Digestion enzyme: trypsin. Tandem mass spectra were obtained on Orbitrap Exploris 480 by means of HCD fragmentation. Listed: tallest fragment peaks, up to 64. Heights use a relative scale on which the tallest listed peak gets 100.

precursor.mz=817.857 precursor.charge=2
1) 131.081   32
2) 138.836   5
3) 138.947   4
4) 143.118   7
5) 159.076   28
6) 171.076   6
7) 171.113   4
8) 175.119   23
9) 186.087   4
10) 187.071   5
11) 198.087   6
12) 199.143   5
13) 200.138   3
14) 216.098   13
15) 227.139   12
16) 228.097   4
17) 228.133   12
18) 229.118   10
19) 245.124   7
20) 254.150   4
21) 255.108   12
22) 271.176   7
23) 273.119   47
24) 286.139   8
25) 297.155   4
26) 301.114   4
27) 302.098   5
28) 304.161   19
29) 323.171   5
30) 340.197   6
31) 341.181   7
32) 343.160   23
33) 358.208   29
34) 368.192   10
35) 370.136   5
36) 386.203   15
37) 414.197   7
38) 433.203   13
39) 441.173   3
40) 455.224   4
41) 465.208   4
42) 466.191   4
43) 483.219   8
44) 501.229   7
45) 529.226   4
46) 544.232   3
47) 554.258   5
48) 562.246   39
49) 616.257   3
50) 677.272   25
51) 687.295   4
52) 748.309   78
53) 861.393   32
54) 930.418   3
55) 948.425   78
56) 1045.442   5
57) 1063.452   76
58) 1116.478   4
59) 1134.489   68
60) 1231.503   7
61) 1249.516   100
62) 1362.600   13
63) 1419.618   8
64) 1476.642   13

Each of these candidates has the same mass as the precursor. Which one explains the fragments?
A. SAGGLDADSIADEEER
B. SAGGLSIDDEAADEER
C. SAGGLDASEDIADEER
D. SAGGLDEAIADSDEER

The answer is A. Ion types: b and y; matched: 20 for A, 11 for B, 14 for C and 13 for D.

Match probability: 99%
Ion assignments:
m/z 131.081: a2
m/z 143.118: int GL-CO
m/z 159.076: b2
m/z 171.113: int GL
m/z 175.119: y1
m/z 186.087: int AGG
m/z 187.071: int DA
m/z 198.087: b3-H2O
m/z 216.098: b3
m/z 228.133: int GGL
m/z 229.118: int LD
m/z 245.124: a4
m/z 255.108: b4-H2O
m/z 273.119: b4
m/z 286.139: int GLD
m/z 302.098: int DAD
m/z 304.161: y2
m/z 343.160: int GGLD
m/z 358.208: a5
m/z 368.192: b5-H2O
m/z 386.203: b5
m/z 433.203: y3
m/z 483.219: b6-H2O
m/z 501.229: b6
m/z 544.232: y4-H2O
m/z 554.258: b7-H2O
m/z 562.246: y4
m/z 616.257: y11-H2O++
m/z 677.272: y5
m/z 687.295: b8
m/z 748.309: y6
m/z 861.393: y7
m/z 930.418: y8-H2O
m/z 948.425: y8
m/z 1045.442: y9-H2O
m/z 1063.452: y9
m/z 1116.478: y10-H2O
m/z 1134.489: y10
m/z 1231.503: y11-H2O
m/z 1249.516: y11
m/z 1362.600: y12
m/z 1419.618: y13
m/z 1476.642: y14